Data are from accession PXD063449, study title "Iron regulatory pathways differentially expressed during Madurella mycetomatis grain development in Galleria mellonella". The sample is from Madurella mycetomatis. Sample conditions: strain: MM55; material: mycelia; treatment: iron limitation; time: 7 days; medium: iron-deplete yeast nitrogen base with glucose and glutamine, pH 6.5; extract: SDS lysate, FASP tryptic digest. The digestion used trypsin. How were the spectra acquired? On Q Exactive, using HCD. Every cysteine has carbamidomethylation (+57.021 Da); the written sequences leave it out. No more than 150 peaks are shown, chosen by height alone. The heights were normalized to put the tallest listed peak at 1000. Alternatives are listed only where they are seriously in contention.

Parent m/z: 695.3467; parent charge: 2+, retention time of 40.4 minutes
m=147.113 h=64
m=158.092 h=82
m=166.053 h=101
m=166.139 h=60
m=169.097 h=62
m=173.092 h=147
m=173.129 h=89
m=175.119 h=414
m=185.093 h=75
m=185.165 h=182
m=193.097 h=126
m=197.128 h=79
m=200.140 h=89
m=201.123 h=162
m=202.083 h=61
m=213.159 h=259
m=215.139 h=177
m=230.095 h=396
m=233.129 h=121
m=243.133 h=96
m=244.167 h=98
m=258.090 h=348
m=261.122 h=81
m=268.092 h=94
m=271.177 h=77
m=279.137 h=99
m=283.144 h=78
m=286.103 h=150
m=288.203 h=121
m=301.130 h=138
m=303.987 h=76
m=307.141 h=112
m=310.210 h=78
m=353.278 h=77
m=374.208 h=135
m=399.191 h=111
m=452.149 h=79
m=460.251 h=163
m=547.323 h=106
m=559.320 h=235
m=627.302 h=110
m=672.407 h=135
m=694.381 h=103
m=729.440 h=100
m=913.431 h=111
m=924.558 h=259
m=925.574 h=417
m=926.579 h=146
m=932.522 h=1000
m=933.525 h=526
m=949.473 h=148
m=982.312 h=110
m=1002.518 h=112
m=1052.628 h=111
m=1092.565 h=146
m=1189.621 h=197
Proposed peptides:
1. EAPCPYIVGVER (prob. 0.99)
Modifications: only the fixed ones
Elemental formula: C61H96N16O19S
Calculated mass: 1388.6758 Da
Cleavages seen: 7 of 11
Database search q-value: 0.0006
Protein's organism: Madurella mycetomatis
Measured neutral mass: 1388.679 Da
Order not fixed by the main ion series: E1-A2, P5-Y6, G9-E11
Peak labels: y(1)-17 at 158.092, a(2) at 173.092, y(1) at 175.119, PYI internal at 374.208, y(4) at 460.251, y(5) at 559.320, y(6) at 672.407, y(8) at 932.522, y(8) M+1 at 933.525, y(9) at 1092.565, y(10) at 1189.621